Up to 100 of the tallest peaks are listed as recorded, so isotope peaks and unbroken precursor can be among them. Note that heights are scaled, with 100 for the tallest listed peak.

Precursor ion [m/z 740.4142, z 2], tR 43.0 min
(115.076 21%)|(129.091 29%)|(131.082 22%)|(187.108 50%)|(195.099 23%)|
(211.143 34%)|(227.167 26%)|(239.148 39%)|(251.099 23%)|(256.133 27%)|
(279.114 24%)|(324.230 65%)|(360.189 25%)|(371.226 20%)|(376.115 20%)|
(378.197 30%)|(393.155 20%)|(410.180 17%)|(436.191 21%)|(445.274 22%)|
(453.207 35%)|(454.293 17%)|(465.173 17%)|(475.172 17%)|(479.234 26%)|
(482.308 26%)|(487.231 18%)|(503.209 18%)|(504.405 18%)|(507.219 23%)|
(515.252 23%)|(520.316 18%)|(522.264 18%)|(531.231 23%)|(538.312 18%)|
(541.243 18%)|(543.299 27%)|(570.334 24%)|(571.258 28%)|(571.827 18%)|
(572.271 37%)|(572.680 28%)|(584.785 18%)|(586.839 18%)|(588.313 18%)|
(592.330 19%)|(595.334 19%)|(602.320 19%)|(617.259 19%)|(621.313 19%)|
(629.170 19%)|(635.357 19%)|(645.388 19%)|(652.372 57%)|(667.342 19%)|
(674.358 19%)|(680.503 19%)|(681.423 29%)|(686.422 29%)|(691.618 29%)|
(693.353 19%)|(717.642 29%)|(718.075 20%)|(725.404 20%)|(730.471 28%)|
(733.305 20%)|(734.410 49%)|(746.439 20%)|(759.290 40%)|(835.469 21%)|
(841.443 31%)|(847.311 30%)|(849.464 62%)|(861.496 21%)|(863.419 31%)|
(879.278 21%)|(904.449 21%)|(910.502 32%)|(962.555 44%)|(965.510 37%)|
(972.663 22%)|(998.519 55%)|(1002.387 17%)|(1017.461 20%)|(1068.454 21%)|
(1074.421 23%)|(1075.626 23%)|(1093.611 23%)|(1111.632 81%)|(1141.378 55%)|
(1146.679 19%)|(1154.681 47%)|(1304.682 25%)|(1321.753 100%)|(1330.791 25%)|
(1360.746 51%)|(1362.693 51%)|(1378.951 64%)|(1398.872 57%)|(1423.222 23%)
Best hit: ASPLLYTLIEKTM, probability 0.99
PTMs: none
Theoretical neutral mass: 1478.8055 Da
Precursor mass error: +5.7 ppm
Intensity explained: 21%
Protein: Transferrin receptor protein 1 (TFRC, P02786)
Neutral mass: 1478.814 Da
Order not fixed by the main ion series: A1-S2, I9-K11
Interpreted peaks: 1321.753 is y11, 1111.632 is y9, 652.372 is y11-H2O²⁺, 998.519 is y8, 734.410 is y6, 256.133 is b3, 482.308 is b5, 1330.791 is b12, 1304.682 is y11-NH3, 251.099 is y2, 1093.611 is y9-H2O, 131.082 is a2, 835.469 is y7, 746.439 is b7, 645.388 is b6, 621.313 is y5

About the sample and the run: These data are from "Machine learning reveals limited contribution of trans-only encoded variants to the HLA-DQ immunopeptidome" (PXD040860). organism=Homo sapiens. Sample conditions: run type: fraction series; strain: IHW09093; material: HLA-homozygous B lymphoblastoid cells; medium: RPMI with 15% fetal bovine serum and sodium pyruvate; extract: HLA-DQ-bound peptides (SPVL3 antibody affinity eluate); fraction: RP-HPLC fraction 28. The peptides went into the measurement without being digested by a protease. Measurements were performed with TripleTOF 5600 as the instrument.